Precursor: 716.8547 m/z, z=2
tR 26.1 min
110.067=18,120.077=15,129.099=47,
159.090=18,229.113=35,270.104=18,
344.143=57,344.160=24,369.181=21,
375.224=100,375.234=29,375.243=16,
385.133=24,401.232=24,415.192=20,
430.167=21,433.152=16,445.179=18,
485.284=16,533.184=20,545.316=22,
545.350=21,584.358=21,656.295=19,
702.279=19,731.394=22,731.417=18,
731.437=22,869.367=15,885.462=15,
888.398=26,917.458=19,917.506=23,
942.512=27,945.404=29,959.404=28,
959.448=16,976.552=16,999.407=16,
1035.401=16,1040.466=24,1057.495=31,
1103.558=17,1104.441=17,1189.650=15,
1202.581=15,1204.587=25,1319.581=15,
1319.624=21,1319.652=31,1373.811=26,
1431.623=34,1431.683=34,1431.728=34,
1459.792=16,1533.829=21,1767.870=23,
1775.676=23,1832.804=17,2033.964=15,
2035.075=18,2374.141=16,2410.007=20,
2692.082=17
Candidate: LDDATDAWGIKVE
Posterior probability: 99%
Mods: none
Chemical formula: C63H97N15O23
Calculated mass: 1431.6882 Da
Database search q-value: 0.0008
Source protein: Stomatin (STOM, P27105)
Residues: 178-190
Species: Homo sapiens
Observed mass: 1431.695 Da
Order not shown by the fragments: D6-A7, K11-E13
Ions assigned: 375.224: y3+ | 545.316: y5+ | 731.417: y6+ | 917.458: y8+ | 1204.587: y11+ | 1319.624: y12+ | 229.113: b2+ | 344.143: b3+ | 415.192: b4+ | 702.279: b7+ | 888.398: b8+ | 945.404: b9+ | 1040.466: b10-H2O+ | 430.167: internal DAWG | 485.284: internal WGIK | 159.090: immonium W

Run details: The sample was prepared from Homo sapiens. Experimental condition: run type: fraction series; strain: IHW09075; material: HLA-homozygous B lymphoblastoid cells; medium: RPMI with 15% fetal bovine serum and sodium pyruvate; extract: HLA-DQ-bound peptides (SPVL3 antibody affinity eluate); fraction: RP-HPLC fraction 22. Protease: none. Measurements were performed with TripleTOF 5600 as the instrument.